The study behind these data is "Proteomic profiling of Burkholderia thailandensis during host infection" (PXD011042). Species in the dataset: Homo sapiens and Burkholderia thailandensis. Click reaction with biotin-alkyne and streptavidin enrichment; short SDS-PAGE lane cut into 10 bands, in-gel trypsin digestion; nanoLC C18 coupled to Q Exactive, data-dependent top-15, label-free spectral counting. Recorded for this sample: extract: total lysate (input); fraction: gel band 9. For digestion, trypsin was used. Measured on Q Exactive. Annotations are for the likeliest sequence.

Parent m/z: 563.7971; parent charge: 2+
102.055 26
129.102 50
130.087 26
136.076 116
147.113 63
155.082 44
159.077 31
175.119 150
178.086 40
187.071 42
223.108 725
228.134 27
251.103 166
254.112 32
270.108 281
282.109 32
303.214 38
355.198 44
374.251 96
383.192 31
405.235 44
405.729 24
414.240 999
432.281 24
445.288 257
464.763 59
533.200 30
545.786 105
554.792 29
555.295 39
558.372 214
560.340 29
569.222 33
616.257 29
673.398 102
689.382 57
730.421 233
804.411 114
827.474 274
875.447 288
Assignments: 175.119: y_1 +R; 303.214: y_2 +K; 374.251: y_3 +A; 445.288: y_4 +A; 558.372: y_5 +I; 673.398: y_6 +D; 730.421: y_7 +G; 827.474: y_8 +P; 414.240: y_8^2+; 464.763: y_9^2+ +T; 569.222: b_6; 405.235: y_8-H2O^2+; 405.729: y_8-NH3^2+; 282.109: b_3-H2O; 554.792: p-H2O^2+; 155.082: int(PG); 270.108: int(PGD); 383.192: int(PGDI); 555.295: p-H2O^2+ M+1
Proposed peptide: (-17.03)-QSTPGDIAAKR
Estimated probability: 99%
PTMs: cyclisation to pyroglutamate on the N-terminus
Chemical formula: C47H79N15O17
Monoisotopic mass: 1125.5778 Da
Intensity explained: 59%
Cleavages seen: 9 of 10
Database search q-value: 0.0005
Protein match: Small ribosomal subunit protein uS5 (rpsE, Q2SU44)
Residues whose order the peaks leave open: Q1-S2